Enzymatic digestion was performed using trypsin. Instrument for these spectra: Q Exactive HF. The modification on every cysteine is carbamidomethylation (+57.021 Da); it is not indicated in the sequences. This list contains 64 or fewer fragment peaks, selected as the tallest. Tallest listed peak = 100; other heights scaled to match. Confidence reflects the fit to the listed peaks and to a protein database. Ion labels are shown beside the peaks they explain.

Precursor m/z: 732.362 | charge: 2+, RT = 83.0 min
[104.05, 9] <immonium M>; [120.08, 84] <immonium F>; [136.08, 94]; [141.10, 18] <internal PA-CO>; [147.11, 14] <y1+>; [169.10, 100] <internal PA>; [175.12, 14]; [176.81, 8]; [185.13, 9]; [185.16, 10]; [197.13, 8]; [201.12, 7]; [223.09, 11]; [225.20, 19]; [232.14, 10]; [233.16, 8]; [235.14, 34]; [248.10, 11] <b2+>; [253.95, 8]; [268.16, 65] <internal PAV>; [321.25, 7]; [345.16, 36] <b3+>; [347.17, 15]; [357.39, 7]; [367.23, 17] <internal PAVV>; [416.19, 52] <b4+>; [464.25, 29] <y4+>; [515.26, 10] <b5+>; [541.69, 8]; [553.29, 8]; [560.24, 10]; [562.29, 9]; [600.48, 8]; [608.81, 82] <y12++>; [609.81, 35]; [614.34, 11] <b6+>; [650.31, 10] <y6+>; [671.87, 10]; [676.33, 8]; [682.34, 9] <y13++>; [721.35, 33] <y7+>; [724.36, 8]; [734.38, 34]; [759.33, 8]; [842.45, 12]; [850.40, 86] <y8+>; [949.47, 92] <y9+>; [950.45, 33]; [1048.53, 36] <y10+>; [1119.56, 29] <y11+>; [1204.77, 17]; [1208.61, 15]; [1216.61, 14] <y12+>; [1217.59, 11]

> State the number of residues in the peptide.
Residues: 14.

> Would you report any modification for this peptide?
Yes. Modification(s): carbamylation on the N-terminus.

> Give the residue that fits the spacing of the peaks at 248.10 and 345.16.
Difference 97.06, in line with proline (P) (residue mass 97.05).

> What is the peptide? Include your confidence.
[Carbamyl]-GFPAVVEAADSMVK [strong, 85%]

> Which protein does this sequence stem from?
Carboxysome shell protein CcmK1 (ccmK1, P72760), residues 12 to 25 (not unique: other genes encoding it, 1).

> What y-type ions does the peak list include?
y1, y4, y6, y7, y8, y9, y10, y11, y12 and y13.

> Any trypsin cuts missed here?
It has none.

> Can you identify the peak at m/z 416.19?
The peak at m/z 416.19 comes from b4+, that is, the first 4 residues (GFPA), charge 1+.